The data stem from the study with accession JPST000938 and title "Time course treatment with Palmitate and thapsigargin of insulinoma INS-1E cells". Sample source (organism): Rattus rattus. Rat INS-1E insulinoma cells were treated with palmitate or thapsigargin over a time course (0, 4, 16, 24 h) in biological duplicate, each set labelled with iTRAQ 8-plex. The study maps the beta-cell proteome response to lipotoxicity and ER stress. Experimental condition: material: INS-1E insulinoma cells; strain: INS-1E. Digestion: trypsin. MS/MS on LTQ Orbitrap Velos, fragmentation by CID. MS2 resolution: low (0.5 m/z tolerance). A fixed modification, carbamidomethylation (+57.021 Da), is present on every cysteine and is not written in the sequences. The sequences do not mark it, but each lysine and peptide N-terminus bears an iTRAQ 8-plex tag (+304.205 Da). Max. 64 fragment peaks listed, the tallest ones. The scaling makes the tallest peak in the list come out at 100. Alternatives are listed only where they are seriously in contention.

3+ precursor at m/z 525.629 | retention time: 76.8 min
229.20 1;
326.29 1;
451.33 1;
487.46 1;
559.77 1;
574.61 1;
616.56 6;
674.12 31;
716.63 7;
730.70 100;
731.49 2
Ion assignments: {"b8++": 616.56, "b9++": 674.12, "b10++": 730.70}
Call: LYAEHSLLDLP (90%)
Cleavages seen: 3 of 10 | Protein match: Ceramide-1-phosphate transfer protein (Cptp, Q5XIS2) | Position in protein: 206-216 | Precursor neutral mass: 1573.865 Da